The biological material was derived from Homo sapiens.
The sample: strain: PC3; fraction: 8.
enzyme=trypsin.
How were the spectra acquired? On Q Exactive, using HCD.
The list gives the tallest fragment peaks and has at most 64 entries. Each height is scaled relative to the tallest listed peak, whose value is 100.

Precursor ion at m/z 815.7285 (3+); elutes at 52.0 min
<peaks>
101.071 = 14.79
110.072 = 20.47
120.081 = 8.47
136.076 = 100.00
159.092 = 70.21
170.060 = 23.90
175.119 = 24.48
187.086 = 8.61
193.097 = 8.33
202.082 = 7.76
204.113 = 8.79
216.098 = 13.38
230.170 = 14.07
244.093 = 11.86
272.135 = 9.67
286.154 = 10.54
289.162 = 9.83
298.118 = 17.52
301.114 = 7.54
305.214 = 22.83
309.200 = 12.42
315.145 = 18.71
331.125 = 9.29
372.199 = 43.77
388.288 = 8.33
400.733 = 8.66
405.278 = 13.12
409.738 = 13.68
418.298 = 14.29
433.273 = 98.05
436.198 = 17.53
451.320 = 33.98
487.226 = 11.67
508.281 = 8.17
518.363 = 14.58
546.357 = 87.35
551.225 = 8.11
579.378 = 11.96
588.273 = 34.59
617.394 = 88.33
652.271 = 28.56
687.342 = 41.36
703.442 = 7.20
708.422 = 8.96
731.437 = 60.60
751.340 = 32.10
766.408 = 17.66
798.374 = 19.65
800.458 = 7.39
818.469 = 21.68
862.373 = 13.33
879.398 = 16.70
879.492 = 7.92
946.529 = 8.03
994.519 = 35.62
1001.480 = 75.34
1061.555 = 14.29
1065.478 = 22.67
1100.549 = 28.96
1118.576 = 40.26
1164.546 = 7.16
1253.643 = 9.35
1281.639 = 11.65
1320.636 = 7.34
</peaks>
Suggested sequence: [TMTpro]-QIANSQDGYVWQVTDM[Oxidation]NR - 99%
Elemental formula: C98[13C]7H162N28[15N]2O35S | Calculated mass: 2444.1715 Da | Intensity explained: 79% | Bond coverage: 17 of 17 | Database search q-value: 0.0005 | From protein: RNA-binding protein RO60 (RO60, P10155) | Organism: Homo sapiens | Residues the ladder does not order: none
What each peak is: 101.07 imm. Q | 136.08 imm. Y | 159.09 imm. W | 175.12 y1 | 202.08 internal NS | 216.10 internal SQ | 244.09 internal QD | 272.14 y2-NH3 | 286.15 internal VW | 289.16 y2 | 301.11 internal QDG | 305.21 cleaved tag | 315.15 internal WQ | 331.13 internal SQD | 372.20 y3-CH4SO | 405.28 a1 | 433.27 b1 | 436.20 y3 | 487.23 y4-CH4SO | 518.36 a2 | 546.36 b2 | 551.23 y4 | 588.27 y5-CH4SO | 617.39 b3 | 652.27 y5 | 687.34 y6-CH4SO | 703.44 a4 | 731.44 b4 | 751.34 y6 | 800.46 b5-H2O | 818.47 b5 | 862.37 y7-NH3 | 879.40 y7 | 946.53 b6 | 1001.48 y8-CH4SO | 1061.56 b7 | 1065.48 y8 | 1100.55 y9-CH4SO | 1118.58 b8 | 1164.55 y9 | 1253.64 a9 | 1281.64 b9 | 1320.64 y11-CH4SO